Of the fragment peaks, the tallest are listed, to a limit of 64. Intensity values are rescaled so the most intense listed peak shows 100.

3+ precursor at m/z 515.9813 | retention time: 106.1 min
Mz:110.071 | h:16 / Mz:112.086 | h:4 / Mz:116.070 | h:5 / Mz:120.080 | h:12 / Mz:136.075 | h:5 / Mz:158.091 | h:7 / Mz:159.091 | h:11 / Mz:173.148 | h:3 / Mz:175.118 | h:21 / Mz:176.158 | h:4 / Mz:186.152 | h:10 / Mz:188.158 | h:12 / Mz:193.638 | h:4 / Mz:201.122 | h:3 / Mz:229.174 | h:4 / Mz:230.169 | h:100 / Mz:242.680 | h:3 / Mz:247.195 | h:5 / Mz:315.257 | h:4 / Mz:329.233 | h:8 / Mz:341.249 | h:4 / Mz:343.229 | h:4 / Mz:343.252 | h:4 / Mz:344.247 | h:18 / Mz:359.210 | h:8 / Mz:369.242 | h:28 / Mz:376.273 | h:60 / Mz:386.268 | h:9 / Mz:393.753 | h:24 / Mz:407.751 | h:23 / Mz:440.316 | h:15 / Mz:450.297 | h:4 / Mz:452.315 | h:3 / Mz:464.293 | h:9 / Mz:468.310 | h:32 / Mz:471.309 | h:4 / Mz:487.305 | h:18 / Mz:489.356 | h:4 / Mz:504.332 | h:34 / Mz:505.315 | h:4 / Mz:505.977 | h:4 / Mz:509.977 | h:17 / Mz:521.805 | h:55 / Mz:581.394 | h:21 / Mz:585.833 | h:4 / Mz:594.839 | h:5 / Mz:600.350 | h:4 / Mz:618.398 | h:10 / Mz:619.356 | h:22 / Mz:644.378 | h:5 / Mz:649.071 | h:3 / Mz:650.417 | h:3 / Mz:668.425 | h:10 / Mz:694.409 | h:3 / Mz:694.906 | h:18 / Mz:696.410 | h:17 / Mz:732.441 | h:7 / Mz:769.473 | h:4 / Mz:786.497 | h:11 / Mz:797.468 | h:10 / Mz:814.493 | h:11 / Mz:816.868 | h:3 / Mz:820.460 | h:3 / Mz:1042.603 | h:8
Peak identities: 376.273 [y1 +K[TMT6plex]], 504.332 [y2 +Q], 619.356 [y3 +D], 732.441 [y4 +L], 386.268 [b1 +[TMT6plex]-R], 193.638 [b1^2], 343.229 [b4^2 +VLS], 814.493 [b5 +E], 407.751 [b5^2], 464.293 [b6^2 +L], 1042.603 [b7 +D], 521.805 [b7^2], 585.833 [b8^2 +Q], 487.305 [y2-17], 468.310 [b2-17], 581.394 [b3-17], 668.425 [b4-17], 797.468 [b5-17], 786.497 [a5], 509.977 [p-18^3], 201.122 [internal-LS], 112.086 [Imm-R-17], 230.169 [cleaved tag]
Ranking:
  [TMT6plex]-RVLSELDQK[TMT6plex] (99%)
Modifications: a TMT 6/10/11-plex tag on the N-terminus and a TMT 6/10/11-plex tag on K9; Elemental formula: C62[13C]8H122N16[15N]2O20; Calculated monoisotopic mass: 1544.9292 Da; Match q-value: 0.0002

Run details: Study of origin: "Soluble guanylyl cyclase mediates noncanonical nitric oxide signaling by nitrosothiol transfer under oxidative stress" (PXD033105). The study's record names Mus musculus and Rattus norvegicus. enzyme=trypsin. The mass spectrometer used for acquisition was Q Exactive HF.